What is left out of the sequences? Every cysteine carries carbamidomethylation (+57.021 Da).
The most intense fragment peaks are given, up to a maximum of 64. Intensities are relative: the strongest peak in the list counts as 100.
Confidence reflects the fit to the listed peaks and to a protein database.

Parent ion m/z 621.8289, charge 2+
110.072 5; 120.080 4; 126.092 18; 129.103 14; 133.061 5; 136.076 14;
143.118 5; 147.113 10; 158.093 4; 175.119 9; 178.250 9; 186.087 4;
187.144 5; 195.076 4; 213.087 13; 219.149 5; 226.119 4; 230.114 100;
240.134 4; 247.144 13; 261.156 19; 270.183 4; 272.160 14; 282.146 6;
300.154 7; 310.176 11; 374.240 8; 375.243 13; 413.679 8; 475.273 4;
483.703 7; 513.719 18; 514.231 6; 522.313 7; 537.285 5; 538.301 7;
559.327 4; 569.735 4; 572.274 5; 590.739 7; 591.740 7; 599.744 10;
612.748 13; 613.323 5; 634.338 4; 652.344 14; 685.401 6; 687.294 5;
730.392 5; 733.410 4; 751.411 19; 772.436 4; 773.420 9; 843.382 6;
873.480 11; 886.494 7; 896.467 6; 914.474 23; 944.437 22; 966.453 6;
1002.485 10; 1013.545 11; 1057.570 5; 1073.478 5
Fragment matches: 133.06 -> y1 +N | 230.11 -> y2 +P | 538.30 -> b5 | 652.34 -> b6 +N | 751.41 -> b7 +V | 914.47 -> b8 +Y | 1013.55 -> b9 +V | 213.09 -> y2-NH3 | 634.34 -> b6-H2O | 896.47 -> b8-H2O | 187.14 -> a2 | 110.07 -> immonium H | 136.08 -> immonium Y
Best candidate: TISVHNVYVPN - 0.99
Modified residues: none; Formula: C56H87N15O17; Calculated mass: 1241.6404 Da; Precursor mass error: +2.3 ppm; Explained intensity: 36%; Backbone bonds with an ion: 6 of 10; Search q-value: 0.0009; Organism: Moorella thermoacetica; Precursor neutral mass: 1241.643 Da; Specificity: one end was not made by the enzyme

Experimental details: This one is from Moorella thermoacetica ATCC 39073. Recorded for this sample: strain: ATCC 39073. Protease: trypsin. The spectra come from Orbitrap Fusion Lumos, and fragmentation was by HCD.